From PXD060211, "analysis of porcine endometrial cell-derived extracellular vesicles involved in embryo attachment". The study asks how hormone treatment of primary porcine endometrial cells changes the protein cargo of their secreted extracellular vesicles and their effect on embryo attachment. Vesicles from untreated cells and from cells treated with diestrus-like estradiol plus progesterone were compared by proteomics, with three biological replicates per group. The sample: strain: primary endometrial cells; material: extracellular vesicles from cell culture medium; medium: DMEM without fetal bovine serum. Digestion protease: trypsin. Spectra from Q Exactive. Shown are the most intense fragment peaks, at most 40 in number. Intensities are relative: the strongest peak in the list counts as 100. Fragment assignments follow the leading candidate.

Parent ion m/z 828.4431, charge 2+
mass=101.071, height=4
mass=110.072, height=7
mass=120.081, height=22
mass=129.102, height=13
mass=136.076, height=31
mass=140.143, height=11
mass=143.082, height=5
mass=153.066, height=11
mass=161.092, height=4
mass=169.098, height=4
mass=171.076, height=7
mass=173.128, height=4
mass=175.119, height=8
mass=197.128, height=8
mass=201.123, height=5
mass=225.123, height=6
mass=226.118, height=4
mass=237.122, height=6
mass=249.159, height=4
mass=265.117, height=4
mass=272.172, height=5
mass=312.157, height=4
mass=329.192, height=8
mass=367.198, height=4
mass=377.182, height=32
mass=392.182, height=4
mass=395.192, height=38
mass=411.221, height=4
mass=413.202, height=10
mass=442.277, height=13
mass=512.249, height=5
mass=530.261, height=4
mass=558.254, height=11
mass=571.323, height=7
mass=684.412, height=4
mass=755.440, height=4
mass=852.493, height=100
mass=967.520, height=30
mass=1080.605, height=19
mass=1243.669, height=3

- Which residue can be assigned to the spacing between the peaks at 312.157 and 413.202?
  The separation is 101.045, consistent with threonine (T) at residue mass 101.048.

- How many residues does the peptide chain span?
  15 amino acid residues.

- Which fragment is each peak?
  101.071 (imm(Q)), 136.076 (imm(Y)), 169.098 (internal PA), 173.128 (internal LS-CO), 175.119 (y1), 197.128 (a2), 201.123 (internal LS), 225.123 (b2), 237.122 (internal TY-CO), 265.117 (internal TY), 272.172 (y2), 312.157 (b3), 329.192 (y3), 392.182 (internal YLD), 395.192 (b4-H2O), 411.221 (internal PALE), 413.202 (b4), 442.277 (y4), 558.254 (b5-H2O), 571.323 (y5), 684.412 (y6), 755.440 (y7), 852.493 (y8), 967.520 (y9), 1080.605 (y10), 1243.669 (y11)

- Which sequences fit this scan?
  (-17.03)-QLSTYLDPALELGPR
Match confidence: 90%

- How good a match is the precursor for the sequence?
  Compared with the calculated m/z (828.4356), the error amounts to +9.1 ppm.

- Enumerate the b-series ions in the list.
  b2, b3 and b4.

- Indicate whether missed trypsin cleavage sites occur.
  Count: 0.

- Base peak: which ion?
  Ion y8 is the peak at m/z 852.493: the last 8 residues (PALELGPR), charge 1+.